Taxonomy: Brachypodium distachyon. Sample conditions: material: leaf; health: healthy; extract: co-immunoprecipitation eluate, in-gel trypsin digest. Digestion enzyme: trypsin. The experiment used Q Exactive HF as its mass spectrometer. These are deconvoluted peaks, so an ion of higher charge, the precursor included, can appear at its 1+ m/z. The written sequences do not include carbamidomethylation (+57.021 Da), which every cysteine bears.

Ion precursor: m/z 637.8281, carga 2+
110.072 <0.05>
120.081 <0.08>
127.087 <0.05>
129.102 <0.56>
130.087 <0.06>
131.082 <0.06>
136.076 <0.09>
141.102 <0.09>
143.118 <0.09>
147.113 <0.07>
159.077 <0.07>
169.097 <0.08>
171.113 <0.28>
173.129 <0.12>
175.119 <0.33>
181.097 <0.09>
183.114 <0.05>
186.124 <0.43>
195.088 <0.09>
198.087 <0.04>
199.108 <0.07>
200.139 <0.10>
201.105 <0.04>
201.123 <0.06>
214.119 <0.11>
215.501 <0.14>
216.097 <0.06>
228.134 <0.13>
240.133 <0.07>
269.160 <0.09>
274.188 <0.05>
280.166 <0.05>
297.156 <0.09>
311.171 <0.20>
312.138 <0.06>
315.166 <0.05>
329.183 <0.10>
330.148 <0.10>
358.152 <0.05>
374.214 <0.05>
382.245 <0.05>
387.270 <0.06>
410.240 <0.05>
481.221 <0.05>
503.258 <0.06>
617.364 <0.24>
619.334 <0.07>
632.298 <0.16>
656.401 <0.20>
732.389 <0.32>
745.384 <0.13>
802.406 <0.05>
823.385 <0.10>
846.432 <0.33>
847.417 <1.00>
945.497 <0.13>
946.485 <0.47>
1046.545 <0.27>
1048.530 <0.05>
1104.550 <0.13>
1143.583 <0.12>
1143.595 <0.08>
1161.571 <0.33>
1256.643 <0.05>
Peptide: LGGTVDDTELVR
Confidence: 0.90
Formula: C53H91N15O21; Precursor error: -7.6 ppm; Share of listed intensity explained: 49%; Backbone bonds with an ion: 10 of 11; Species: Brachypodium distachyon; Order not fixed by the main ion series: T8-E9
Interpreted peaks: {"131.082": "int GT-28", "143.118": "a2", "159.077": "int GT", "171.113": "b2", "173.129": "int TV-28", "175.119": "y1", "183.114": "int TV-18", "198.087": "int GGT-18", "200.139": "a3", "201.123": "int TV", "216.097": "int GGT", "228.134": "b3", "274.188": "y2", "311.171": "b4-18", "315.166": "int GGTV", "329.183": "b4", "387.270": "y3", "410.240": "b5-18", "617.364": "y5", "732.389": "y6", "847.417": "y7", "946.485": "y8", "1104.550": "y10", "1161.571": "y11"}